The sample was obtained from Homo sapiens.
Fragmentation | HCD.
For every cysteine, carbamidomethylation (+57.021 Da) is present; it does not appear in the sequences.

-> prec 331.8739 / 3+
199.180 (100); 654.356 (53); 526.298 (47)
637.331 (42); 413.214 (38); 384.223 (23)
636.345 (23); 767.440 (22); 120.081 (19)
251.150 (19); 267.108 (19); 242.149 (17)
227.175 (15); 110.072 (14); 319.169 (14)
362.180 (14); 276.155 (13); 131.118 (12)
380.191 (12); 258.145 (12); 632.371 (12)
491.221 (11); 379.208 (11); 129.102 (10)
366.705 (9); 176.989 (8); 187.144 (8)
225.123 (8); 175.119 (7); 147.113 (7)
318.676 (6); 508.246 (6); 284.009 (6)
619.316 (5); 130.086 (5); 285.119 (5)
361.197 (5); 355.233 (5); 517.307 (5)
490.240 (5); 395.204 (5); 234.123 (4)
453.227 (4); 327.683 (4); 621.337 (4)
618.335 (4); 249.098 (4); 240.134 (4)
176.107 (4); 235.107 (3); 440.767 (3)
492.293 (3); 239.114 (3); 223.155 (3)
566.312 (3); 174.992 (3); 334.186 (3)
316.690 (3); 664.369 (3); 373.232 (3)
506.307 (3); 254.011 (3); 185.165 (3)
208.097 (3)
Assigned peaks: imm(H) (110.072), y1-H2O (129.102), y1-NH3 (130.086), y1 (147.113), a2 (199.180), internal LH-CO (223.155), b2 (227.175), internal HE-CO (239.114), internal IQ (242.149), internal HE-H2O (249.098), internal LH (251.150), y2-H2O (258.145), internal HE (267.108), y2 (276.155), y5-H2O++ (318.676), y5-NH3++ (319.169), y5++ (327.683), internal IIQ (355.233), internal LHE-H2O (362.180), internal QLH (379.208), internal LHE (380.191), y6++ (384.223), y3-H2O (395.204), y3 (413.214), y7++ (440.767), internal IQLH (492.293), y4 (526.298), y5-H2O (636.345), y5-NH3 (637.331), y5 (654.356), y6 (767.440)
Matches:
#1 LIIQLHEK 99%
Mods: none; Chemical formula: C46H80N12O12; Error: -2.0 ppm; Protein match: Inositol polyphosphate 5-phosphatase OCRL (OCRL, Q01968); Protein positions: 41-48; Taxon: Homo sapiens; Neutral mass: 992.600 Da; Residues whose order the peaks leave open: none